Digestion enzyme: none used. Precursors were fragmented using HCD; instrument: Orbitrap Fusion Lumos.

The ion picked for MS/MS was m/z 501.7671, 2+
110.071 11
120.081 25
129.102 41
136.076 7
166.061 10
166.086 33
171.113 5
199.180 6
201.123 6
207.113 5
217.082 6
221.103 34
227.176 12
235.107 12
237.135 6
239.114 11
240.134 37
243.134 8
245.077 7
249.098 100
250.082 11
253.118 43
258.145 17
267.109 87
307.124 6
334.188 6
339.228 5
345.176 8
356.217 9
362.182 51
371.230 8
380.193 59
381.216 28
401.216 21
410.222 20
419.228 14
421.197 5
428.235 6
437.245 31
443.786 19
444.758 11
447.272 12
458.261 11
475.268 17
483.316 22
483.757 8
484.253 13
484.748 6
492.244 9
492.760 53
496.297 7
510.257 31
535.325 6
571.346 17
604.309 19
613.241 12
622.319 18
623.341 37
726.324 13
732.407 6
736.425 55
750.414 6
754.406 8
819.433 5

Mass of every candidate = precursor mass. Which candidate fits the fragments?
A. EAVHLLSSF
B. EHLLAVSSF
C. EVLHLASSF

Option: B; peptide: EHLLAVSSF. Matched b and y ions stand at 5 for A, 10 for B and 6 for C.

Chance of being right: 0.99
Ion assignments:
y1	166.086
y2	253.118
y5	510.257
y6	623.341
y7	736.425
y8++	437.245
b2	267.109
b3	380.193
b7	750.414
b8++	419.228
y2-H2O	235.107
y5-H2O	492.244
b2-H2O	249.098
b3-H2O	362.182
b4-H2O	475.268
b7-H2O	732.407
b8-H2O	819.433
b8-H2O++	410.222
a2	239.114
p-H2O++	492.760
int(AV)	171.113
int(LL-CO)	199.180
int(LL)	227.176
int(AVS-H2O)	240.134
int(AVS)	258.145
int(AVSS)	345.176
int(LAVS)	371.230
H immonium	110.071
F immonium	120.081